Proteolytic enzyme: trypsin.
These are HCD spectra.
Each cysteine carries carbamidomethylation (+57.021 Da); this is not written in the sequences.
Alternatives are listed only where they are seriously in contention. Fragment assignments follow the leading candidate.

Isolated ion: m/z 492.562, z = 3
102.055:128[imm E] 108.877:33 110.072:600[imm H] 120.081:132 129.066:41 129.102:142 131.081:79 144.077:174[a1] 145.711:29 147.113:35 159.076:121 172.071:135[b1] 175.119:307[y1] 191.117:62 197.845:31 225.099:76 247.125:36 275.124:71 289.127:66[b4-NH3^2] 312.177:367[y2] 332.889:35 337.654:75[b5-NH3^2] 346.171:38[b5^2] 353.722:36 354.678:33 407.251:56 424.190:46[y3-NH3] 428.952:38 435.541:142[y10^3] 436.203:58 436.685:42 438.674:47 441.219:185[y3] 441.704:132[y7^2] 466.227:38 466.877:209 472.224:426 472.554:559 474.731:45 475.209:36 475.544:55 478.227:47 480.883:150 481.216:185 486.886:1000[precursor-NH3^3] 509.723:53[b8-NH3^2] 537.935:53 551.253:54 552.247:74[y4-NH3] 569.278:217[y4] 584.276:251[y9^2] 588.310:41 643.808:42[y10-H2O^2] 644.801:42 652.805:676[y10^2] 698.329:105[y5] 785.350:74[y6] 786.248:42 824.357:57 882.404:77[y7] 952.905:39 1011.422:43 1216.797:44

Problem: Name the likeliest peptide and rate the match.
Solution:
1. [Carbamyl]-QHREPSEQEHR: confident, 99%